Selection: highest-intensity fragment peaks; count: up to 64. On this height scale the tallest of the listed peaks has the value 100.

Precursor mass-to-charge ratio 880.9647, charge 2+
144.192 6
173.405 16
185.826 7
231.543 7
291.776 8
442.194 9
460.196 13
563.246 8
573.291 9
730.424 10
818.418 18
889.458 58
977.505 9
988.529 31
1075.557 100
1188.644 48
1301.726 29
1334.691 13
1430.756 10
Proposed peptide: TASAELLSVANMLAVDR (90%)
PTMs: none; Precursor mass error: +0.6 ppm; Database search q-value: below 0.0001; From protein: PAC2 family protein (FEAC_07250, A0A0D8FWE7); Position in protein: 109-125; Residues whose order the peaks leave open: T1-A4, N11-R17
Labelled peaks:
mz,ion
1075.557,y(10)
889.458,y(8)
1188.644,y(11)
988.529,y(9)
1301.726,y(12)
818.418,y(7)
1430.756,y(13)
442.194,b(5)-H2O
573.291,b(6)

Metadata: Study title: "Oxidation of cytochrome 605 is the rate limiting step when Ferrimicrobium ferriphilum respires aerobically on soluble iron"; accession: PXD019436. Species of origin: Ferrimicrobium acidiphilum DSM 19497. Sample conditions: strain: DSM 19497; material: cells. Proteolysis: trypsin. Mass spectrometer: Orbitrap Fusion. Fragmentation method: HCD.